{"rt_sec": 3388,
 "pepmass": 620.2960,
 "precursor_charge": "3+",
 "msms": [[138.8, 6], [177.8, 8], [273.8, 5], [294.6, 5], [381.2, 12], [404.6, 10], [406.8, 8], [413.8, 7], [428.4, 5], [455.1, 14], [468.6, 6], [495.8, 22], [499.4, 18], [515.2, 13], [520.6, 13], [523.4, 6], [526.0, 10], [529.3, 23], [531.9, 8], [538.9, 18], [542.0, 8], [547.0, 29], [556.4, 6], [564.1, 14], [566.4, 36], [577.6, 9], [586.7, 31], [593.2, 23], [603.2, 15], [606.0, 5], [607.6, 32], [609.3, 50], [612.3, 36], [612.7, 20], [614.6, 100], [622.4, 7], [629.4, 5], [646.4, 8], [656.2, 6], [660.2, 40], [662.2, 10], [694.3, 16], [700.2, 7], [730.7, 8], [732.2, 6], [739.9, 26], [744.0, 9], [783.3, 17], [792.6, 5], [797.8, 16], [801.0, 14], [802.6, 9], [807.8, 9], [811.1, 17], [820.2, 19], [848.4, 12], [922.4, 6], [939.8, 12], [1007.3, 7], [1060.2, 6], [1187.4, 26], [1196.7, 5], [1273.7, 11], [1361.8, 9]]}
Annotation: 614.6 -> precursor-H2O+++; 660.2 -> y11++; 566.4 -> y14+++; 586.7 -> b9++; 547.0 -> y13+++; 739.9 -> y12++; 529.3 -> b8++; 820.2 -> y13++; 538.9 -> y9++ or b13+++; 811.1 -> y13-H2O++; 783.3 -> b6; 694.3 -> b11++; 603.2 -> y10++; 455.1 -> y4-H2O; 381.2 -> b3; 848.4 -> y14++; 1273.7 -> b10; 807.8 -> b13++; 802.6 -> y7; 922.4 -> y8-NH3
ID: YGC[Carbamidomethyl]C[Carbamidomethyl]LEHHDTLNIAR
Confidence: 99%
Mods: carbamidomethylation on C3 and carbamidomethylation on C4
Formula: C77H119N25O25S2
Calculated mass: 1857.8250 Da
Precursor mass error: +22.1 ppm
Intensity explained: 47%
From protein: Acetyl-CoA acetyltransferase (thlA2, A0A975BKY1)
Location: 211-225
Observed mass: 1857.866 Da

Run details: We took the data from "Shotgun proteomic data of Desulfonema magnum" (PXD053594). Origin (species): Desulfonema magnum str. Montpellier. Recorded for this sample: material: cells; medium: benzoate; extract: whole-cell lysate, in-solution tryptic digest (shotgun). For digestion, trypsin was used. Tandem mass spectra were obtained on Bruker Daltonics amaZon series. MS2 resolution: low (0.5 m/z tolerance).